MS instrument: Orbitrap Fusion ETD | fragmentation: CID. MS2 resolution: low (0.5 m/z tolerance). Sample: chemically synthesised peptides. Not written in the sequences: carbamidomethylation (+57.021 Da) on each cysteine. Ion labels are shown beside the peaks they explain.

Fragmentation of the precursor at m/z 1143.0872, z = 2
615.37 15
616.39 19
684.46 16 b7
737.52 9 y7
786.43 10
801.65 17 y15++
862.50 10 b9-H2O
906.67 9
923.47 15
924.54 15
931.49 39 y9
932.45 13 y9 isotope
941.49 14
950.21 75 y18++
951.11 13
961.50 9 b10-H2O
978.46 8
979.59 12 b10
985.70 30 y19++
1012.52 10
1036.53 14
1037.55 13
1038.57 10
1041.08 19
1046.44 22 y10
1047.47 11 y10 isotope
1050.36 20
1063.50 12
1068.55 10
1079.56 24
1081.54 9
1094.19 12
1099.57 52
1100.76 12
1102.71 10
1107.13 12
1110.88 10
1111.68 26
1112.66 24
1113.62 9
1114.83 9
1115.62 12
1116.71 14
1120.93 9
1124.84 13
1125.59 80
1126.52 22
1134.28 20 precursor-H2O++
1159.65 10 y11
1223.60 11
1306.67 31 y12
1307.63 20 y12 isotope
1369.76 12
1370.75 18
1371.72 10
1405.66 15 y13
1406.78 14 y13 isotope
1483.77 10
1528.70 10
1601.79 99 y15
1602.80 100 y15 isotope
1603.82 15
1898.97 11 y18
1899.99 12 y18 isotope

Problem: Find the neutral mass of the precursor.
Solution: Taking the proton mass 1.00728 off the m/z and then multiplying by 2 gives 2284.160 Da.

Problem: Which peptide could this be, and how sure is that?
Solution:
1. VSEAPSLPVVFIDGHYLGGAEK (probable, 90%)

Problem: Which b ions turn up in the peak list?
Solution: b7 and b10.

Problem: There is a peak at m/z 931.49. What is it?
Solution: The m/z 931.49 peak is y9, meaning the last 9 residues (GHYLGGAEK), charge 1+.